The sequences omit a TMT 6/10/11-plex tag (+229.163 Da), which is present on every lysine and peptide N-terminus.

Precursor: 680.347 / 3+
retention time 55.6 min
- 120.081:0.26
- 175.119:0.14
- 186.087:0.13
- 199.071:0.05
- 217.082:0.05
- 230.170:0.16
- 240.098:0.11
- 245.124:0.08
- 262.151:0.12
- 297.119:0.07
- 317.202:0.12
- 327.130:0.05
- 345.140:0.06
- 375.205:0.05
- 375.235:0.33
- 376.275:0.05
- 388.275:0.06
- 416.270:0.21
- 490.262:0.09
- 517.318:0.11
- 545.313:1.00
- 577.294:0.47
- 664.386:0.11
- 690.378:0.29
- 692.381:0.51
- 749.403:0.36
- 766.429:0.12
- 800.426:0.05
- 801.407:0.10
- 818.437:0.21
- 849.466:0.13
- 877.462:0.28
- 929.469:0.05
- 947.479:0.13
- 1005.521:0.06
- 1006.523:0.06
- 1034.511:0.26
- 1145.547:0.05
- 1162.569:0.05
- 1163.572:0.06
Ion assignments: 545.313 b3 | 692.381 b4 | 577.294 y5 | 749.403 b5 | 375.235 y3 | 690.378 y6 | 877.462 b6 | 1034.511 y9 | 120.081 Imm-F | 416.270 b2 | 818.437 y7 | 230.170 cleaved tag | 175.119 y1 | 186.087 int. GQ | 947.479 y8 | 849.466 a6 | 262.151 y2 | 317.202 b1 | 664.386 a4 | 517.318 a3 | 801.407 y7-NH3 | 490.262 y4 | 245.124 y2-NH3 | 388.275 a2 | 345.140 int. QSE | 1006.523 b7 isotope | 1005.521 b7 | 1163.572 y10 isotope | 1145.547 y10-NH3 | 217.082 int. SE | 327.130 int. QSE-H2O | 800.426 y7-H2O | 1162.569 y10 | 929.469 y8-H2O | 199.071 int. SE-H2O
Candidates:
1) SVEFGQQSEQISDISR: 0.99
Mods: only the fixed ones | Formula: C83[13C]4H140N23[15N]O32 | Calculated monoisotopic mass: 2038.0170 Da | Matched intensity: 94% | Stretches of unproven order: none

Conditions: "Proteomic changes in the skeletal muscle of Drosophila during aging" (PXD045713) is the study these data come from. Sample source (organism): Drosophila melanogaster. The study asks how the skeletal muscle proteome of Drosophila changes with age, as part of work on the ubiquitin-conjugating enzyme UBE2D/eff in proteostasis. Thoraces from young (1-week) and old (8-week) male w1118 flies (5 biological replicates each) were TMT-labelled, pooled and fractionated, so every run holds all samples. Conditions of this sample: run type: fraction series; strain: w1118; material: thorax (skeletal muscle), male; mixed conditions: age 1 week and 8 weeks; fraction: 7. Digestion was done with trypsin. MS2 spectra: HCD, acquired on Orbitrap Fusion.